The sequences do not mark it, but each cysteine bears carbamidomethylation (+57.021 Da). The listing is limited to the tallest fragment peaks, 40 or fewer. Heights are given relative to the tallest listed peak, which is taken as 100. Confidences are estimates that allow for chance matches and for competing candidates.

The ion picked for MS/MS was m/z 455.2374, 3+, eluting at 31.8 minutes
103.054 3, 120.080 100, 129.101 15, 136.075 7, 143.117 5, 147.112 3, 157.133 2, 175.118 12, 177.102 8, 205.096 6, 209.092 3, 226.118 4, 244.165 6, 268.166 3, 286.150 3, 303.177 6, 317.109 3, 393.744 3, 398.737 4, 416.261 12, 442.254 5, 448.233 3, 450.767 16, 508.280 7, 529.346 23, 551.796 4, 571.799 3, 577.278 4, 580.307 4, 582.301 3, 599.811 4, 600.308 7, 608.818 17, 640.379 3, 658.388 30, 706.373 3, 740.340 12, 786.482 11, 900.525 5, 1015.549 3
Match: FGGSDNKELLQR
Match probability: 99%
Modified residues: none
Elemental formula: C58H94N18O20
Calculated mass: 1362.6892 Da
Precursor mass error: +0.9 ppm
Intensity explained: 78%
Bond coverage: 11 of 11
From protein: Chalcone isomerase domain-containing protein (KIW84_032202, A0A9D4XV48)
Position in protein: 194-205
Organism: Pisum sativum
Residues whose order the peaks leave open: none
Peak annotations: 175.12 y_1, 303.18 y_2, 416.26 y_3, 529.35 y_4, 658.39 y_5, 786.48 y_6, 393.74 y_6^2, 900.53 y_7, 450.77 y_7^2, 1015.55 y_8, 508.28 y_8^2, 551.80 y_9^2, 580.31 y_10^2, 608.82 y_11^2, 205.10 b_2, 286.15 y_2-17, 640.38 y_5-18, 442.25 y_7-17^2, 571.80 y_10-17^2, 599.81 y_11-18^2, 600.31 y_11-17^2, 177.10 a_2, 317.11 internal SDN, 120.08 imm F

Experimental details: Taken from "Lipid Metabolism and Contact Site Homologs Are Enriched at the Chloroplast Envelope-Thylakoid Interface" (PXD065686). Organism: Lathyrus oleraceus. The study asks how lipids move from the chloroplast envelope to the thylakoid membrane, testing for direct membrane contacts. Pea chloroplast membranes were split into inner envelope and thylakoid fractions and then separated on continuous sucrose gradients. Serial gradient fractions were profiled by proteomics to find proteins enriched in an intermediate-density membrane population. Conditions of this sample: material: chloroplast membrane fraction; extract: sucrose gradient membrane fraction, in-gel tryptic digest. Digestion of the proteins employed trypsin. Data acquired on Orbitrap Eclipse.